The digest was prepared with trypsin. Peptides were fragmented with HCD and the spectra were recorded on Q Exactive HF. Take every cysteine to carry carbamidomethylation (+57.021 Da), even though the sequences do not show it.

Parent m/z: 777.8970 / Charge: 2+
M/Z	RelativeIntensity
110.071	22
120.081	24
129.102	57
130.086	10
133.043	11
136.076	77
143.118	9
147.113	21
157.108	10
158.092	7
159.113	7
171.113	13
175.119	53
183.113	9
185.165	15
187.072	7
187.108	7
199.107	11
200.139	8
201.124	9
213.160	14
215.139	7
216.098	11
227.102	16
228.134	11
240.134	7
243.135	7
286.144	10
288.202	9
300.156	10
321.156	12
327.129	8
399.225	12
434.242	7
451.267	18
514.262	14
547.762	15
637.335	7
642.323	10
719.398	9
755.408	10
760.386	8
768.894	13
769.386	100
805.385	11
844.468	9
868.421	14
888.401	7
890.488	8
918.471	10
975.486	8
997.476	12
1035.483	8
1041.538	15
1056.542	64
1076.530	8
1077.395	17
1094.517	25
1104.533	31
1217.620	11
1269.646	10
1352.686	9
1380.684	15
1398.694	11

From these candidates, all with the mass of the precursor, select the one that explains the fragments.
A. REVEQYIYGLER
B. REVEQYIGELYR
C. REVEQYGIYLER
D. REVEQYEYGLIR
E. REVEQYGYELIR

Chosen: B (REVEQYIGELYR). b and y ions with a match: 10 for A, 14 for B, 9 for C, 9 for D and 9 for E.

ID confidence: 0.99
Marked peaks:
y1: 175.119
y3: 451.267
y5: 637.335
y8: 1041.538
y10: 1269.646
y11: 1398.694
b4: 514.262
b5: 642.323
b6: 805.385
b7: 918.471
b8: 975.486
b9: 1104.533
b10: 1217.620
b11: 1380.684
y1-H2O: 157.108
y1-NH3: 158.092
y2-NH3: 321.156
y3-NH3: 434.242
a11: 1352.686
precursor-H2O^2+: 768.894
precursor-NH3^2+: 769.386
internal-IG-CO: 143.118
internal-IG: 171.113
internal-GE: 187.072
internal-EL-CO: 215.139
internal-EL: 243.135
internal-IGE: 300.156
immonium Y: 136.076